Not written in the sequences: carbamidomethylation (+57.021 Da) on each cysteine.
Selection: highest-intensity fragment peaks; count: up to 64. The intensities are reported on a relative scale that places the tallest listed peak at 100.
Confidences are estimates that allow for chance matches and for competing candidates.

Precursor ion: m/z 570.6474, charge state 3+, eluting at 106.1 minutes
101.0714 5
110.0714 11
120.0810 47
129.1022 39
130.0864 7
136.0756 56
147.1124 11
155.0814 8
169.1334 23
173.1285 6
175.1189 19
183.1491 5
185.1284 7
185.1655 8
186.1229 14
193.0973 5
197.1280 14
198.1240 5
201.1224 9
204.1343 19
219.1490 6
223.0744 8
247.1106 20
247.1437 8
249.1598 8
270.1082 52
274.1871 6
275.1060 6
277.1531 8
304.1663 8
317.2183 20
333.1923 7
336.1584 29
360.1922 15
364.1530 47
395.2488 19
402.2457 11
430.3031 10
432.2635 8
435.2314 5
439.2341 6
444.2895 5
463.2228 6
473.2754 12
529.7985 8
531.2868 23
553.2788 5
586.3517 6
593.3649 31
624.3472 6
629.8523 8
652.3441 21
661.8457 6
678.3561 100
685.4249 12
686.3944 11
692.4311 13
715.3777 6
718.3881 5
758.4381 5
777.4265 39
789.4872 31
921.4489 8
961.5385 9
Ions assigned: 147.1124 y1 +K, 204.1343 y2 +G, 317.2183 y3 +L, 430.3031 y4 +L, 593.3649 y5 +Y, 692.4311 y6 +V, 789.4872 y7 +P, 395.2488 y7++, 961.5385 y9 +GD, 529.7985 y10++ +P, 186.1229 b2 +GK, 333.1923 b3 +F, 432.2635 b4 +V, 652.3441 b6 +GY, 921.4489 b9 +PGD, 129.1022 y1-H2O, 130.0864 y1-NH3, 624.3472 a6, 270.1082 internal PGD, 304.1663 internal FVG, 360.1922 internal PVY, 473.2754 internal PVYL, 120.0810 F immonium, 136.0756 Y immonium
Peptide: GKFVGYPGDPVYLLGK [firm]
Modifications: none | Molecular formula: C83H124N18O21 | Error: +0.9 ppm | Share of listed intensity explained: 47% | Backbone bonds with an ion: 12 of 15 | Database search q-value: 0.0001 | From protein: Anoctamin-6 (Ano6, Q6P9J9) | Residues whose order the peaks leave open: G1-K2, G5-Y6, G8-D9

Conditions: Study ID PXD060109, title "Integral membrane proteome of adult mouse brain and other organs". Material from Mus musculus was analysed. Experimental condition: genotype: wild type; material: intestine; extract: integral membrane fraction (carbonate-extracted); time: adult. enzyme=trypsin.